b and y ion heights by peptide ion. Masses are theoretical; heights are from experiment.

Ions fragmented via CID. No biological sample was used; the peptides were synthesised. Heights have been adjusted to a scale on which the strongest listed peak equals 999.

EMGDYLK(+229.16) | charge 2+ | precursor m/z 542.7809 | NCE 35
261.0904 20 b2
376.2757 999 y1
433.1388 30 b4
478.2596 20 y6++
489.3598 619 y2
596.2021 90 b5
652.4232 210 y3
709.2861 130 b6
767.4501 20 y4
824.4716 120 y5

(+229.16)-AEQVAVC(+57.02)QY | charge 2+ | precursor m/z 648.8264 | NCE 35
310.1397 70 y2
430.2499 20 b2
470.1704 579 y3
558.3085 420 b3
569.2388 90 y4
657.3769 90 b4
728.4140 170 b5
739.3444 20 y6
827.4824 999 b6
867.4029 10 y7
987.5131 130 b7

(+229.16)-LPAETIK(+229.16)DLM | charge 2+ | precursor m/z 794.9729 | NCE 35
343.2543 370 b1
440.3070 10 b2
511.3441 20 b3
539.8044 10 y7++
606.3918 70 b7++
623.8494 50 y9++
640.3867 70 b4
663.9053 909 b8++
720.4473 200 b9++
735.4272 90 y4
741.4344 40 b5
848.5113 40 y5
854.5185 40 b6
949.5590 110 y6
1078.6016 50 y7
1149.6387 30 y8
1246.6914 999 y9

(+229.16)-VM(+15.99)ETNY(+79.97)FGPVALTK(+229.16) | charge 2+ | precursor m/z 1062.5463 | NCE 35
329.2386 220 b1
376.2757 579 y1
476.2740 210 b2
477.3234 719 y2
590.4075 659 y3
605.3166 330 b3
661.4446 989 y4
706.3643 190 b4
709.8677 30 y10++
760.5130 90 y5
820.4072 220 b5
857.5658 709 y6
898.4306 60 y13++
914.5872 999 y7
1210.5052 450 b7
1267.5267 380 b8
1304.6853 230 y9
1364.5795 40 b9
1418.7283 300 y10
1463.6479 420 b10
1519.7759 470 y11
1534.6851 310 b11
1647.7692 330 b12
1648.8185 260 y12
1748.8168 80 b13
1795.8539 120 y13

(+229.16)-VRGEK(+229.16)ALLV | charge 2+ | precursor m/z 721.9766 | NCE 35
329.2386 30 b1
485.3397 70 b2
514.8345 120 b5++
542.3612 60 b3
550.3530 370 b6++
557.8609 30 y8++
606.8951 999 b7++
663.4371 989 b8++
671.4038 390 b4
772.5494 150 y5
901.5920 10 y6
958.6135 110 y7
1028.6617 10 b5
1099.6989 20 b6
1114.7146 20 y8
1212.7828 30 b7

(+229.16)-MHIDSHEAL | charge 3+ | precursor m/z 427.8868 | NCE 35
132.1019 53 y1
203.1390 70 y2
235.1239 53 y4++
249.6384 88 b2++
306.1805 53 b3++
332.1816 18 y3
361.2107 999 b1
363.6939 88 b4++
392.6954 123 y7++
407.2100 70 b5++
461.2249 18 y8++
469.2405 35 y4
475.7394 263 b6++
498.2696 281 b2
540.2607 649 b7++
556.2725 35 y5
575.7793 526 b8++
611.3537 18 b3
671.2995 105 y6
726.3806 53 b4
784.3835 18 y7
813.4127 18 b5

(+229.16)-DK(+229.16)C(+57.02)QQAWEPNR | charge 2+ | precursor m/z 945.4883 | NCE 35
345.1971 40 b1
386.2146 170 y3
386.6905 20 y6++
515.2573 40 y4
559.8051 30 b5++
595.3236 60 b6++
688.3633 50 b7++
701.3365 50 y5
702.4550 40 b2
752.8846 140 b8++
772.3737 80 y6
773.3933 999 y10++
801.4109 20 b9++
858.4324 70 b10++
862.4857 10 b3
900.4323 140 y7
990.5443 30 b4
1028.4908 20 y8
1118.6029 70 b5
1188.5215 50 y9
1189.6400 100 b6
1375.7192 80 b7
1504.7618 270 b8
1545.7794 60 y10
1715.8575 50 b10

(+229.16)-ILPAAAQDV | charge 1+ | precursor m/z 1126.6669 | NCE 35
343.2543 120 b1
456.3383 480 b2
503.2460 10 y5
553.3911 40 b3
624.4282 280 b4
671.3359 330 y7
695.4653 410 b5
766.5024 360 b6
784.4199 240 y8
894.5610 360 b7
1009.5880 999 b8